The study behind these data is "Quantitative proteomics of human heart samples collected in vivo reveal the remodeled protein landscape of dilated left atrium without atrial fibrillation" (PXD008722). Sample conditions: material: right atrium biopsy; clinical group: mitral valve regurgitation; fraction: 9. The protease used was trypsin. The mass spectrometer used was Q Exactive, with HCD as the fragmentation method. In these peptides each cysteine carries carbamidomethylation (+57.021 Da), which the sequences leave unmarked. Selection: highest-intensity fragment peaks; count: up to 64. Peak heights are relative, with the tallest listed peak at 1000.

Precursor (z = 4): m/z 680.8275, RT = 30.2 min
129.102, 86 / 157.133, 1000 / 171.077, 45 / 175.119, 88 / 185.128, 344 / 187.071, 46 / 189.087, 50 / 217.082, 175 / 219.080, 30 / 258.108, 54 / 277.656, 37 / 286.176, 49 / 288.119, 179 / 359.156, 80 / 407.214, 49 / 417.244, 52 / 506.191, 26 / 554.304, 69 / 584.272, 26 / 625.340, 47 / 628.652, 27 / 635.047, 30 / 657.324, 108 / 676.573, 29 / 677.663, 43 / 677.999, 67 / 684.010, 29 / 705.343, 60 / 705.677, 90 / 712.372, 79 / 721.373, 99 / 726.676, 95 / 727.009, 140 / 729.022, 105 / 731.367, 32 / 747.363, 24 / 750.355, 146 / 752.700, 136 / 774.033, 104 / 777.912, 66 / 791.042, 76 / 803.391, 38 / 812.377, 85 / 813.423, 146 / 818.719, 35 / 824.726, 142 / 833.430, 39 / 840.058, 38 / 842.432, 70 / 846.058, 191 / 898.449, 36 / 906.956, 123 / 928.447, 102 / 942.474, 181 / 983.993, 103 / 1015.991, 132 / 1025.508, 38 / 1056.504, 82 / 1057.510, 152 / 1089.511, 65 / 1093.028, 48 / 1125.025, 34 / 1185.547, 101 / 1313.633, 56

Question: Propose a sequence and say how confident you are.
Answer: AITDAAM[Oxidation]M[Oxidation]AEELKKEQDTSAHLER, 0.99

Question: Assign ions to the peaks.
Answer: 157.133 -> a2, 171.077 -> int. TS-H2O, 175.119 -> y1, 185.128 -> b2, 187.071 -> int. DA, 189.087 -> int. TS, 217.082 -> int. TD, 219.080 -> int. AM[Oxidation], 258.108 -> int. EQ, 277.656 -> y4²⁺, 286.176 -> b3, 288.119 -> int. TDA, 359.156 -> int. TDAA, 407.214 -> y7²⁺, 417.244 -> y3, 554.304 -> y4, 584.272 -> y10-H2O²⁺, 625.340 -> y5, 628.652 -> y16³⁺, 657.324 -> y11²⁺, 676.573 -> precursor-NH3⁴⁺, 677.663 -> y17³⁺, 677.999 -> y17³⁺ iso1, 712.372 -> y6, 721.373 -> y12²⁺, 726.676 -> y18³⁺, 727.009 -> y18³⁺ iso1, 750.355 -> y19³⁺, 774.033 -> y20³⁺, 777.912 -> y13²⁺, 812.377 -> y21³⁺, 813.423 -> y7, 833.430 -> y14-H2O²⁺, 842.432 -> y14²⁺, 846.058 -> y22³⁺, 898.449 -> y15-NH3²⁺, 906.956 -> y15²⁺, 928.447 -> y8, 942.474 -> y16²⁺, 983.993 -> y17-CH4SO²⁺, 1015.991 -> y17²⁺, 1056.504 -> y9, 1057.510 -> y18-CH4SO²⁺, 1089.511 -> y18²⁺, 1093.028 -> y19-CH4SO²⁺, 1125.025 -> y19²⁺, 1185.547 -> y10, 1313.633 -> y11

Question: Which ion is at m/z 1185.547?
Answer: m/z 1185.547 = y10; the last 10 residues (EQDTSAHLER), charge 1+.

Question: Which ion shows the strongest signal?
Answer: What appears at m/z 157.133 is a2, namely the first 2 residues (AI), charge 1+, minus CO.

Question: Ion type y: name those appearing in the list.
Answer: y1, y3, y4, y5, y6, y7, y8, y9, y10, y11, y12, y13, y14, y15, y16, y17, y18, y19, y20, y21 and y22.

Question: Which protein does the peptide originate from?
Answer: Myosin-2 (MYH2, Q9UKX2), residues 1764 to 1787; it is shared, with other genes numbering 8.